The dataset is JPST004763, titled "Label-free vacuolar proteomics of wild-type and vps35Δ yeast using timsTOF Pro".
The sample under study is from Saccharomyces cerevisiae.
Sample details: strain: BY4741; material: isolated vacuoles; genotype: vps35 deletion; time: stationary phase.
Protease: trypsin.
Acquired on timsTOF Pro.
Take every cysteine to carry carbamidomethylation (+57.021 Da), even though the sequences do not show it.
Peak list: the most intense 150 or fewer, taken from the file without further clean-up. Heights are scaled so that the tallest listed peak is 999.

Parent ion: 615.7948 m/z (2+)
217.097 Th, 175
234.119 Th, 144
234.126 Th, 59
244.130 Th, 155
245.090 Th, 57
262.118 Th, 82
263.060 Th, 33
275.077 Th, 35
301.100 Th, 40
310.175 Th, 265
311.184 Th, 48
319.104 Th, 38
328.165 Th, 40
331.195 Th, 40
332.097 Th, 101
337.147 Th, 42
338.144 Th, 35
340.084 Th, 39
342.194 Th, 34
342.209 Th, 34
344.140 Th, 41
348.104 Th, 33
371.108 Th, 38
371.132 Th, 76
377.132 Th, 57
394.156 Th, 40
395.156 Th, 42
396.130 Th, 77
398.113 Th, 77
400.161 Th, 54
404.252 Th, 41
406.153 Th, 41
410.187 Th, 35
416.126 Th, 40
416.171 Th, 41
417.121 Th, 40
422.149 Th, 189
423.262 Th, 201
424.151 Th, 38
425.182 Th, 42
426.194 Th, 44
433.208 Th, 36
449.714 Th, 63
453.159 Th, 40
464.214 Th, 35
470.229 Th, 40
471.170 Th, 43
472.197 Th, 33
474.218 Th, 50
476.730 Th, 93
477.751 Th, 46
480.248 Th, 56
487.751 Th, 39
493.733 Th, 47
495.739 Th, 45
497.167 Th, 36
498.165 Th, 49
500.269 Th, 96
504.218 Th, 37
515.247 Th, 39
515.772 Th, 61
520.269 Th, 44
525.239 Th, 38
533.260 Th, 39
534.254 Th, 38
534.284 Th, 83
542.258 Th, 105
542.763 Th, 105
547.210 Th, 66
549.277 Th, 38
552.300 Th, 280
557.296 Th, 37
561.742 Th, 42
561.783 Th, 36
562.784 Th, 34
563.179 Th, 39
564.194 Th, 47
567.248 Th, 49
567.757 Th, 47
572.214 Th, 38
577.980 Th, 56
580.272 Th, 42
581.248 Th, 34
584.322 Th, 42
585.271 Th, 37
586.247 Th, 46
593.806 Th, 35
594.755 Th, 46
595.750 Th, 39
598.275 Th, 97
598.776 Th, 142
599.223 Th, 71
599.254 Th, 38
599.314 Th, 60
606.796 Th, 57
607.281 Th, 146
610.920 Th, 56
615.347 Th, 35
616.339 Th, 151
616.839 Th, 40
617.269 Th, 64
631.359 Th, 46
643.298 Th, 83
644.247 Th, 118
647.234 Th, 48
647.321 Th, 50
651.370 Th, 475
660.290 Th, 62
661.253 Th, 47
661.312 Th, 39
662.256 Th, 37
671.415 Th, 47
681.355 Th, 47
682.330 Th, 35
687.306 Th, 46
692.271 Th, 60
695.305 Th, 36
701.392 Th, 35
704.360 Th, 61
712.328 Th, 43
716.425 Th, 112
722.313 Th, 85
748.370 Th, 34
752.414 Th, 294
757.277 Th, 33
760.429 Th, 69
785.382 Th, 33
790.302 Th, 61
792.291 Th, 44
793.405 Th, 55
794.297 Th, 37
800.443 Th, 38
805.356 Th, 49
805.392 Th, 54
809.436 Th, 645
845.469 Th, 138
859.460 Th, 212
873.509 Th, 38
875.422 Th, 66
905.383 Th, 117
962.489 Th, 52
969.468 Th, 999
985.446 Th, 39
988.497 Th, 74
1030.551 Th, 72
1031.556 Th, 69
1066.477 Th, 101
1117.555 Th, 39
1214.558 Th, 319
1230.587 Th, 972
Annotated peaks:
- 310.175: y2 +YK
- 423.262: y3 +I
- 552.300: y4 +E
- 651.370: y5 +V
- 752.414: y6 +T
- 809.436: y7 +G
- 969.468: y8 +C
- 542.258: y9^2+ +N
- 262.118: b2 +FN
- 422.149: b3 +C
- 245.090: b2-NH3
- 234.126: a2
- 394.156: a3
- 607.281: parent-NH3^2+
- 319.104: internal CGT
- 542.763: y9^2+ iso1
Candidate: FNCGTVEIYK
ID confidence: firm
Modified residues: only the fixed ones | Chemical formula: C55H83N13O17S | Explained intensity: 31% | Cleavages seen: 8 of 9 | Species: Saccharomyces cerevisiae | Neutral mass: 1229.575 Da | Order not shown by the fragments: Y9-K10
Likely interfering peptide: SIANETNILQK/2 at m/z 615.84, with b5 515.247, y6 716.425, y7 845.469, y9 1030.551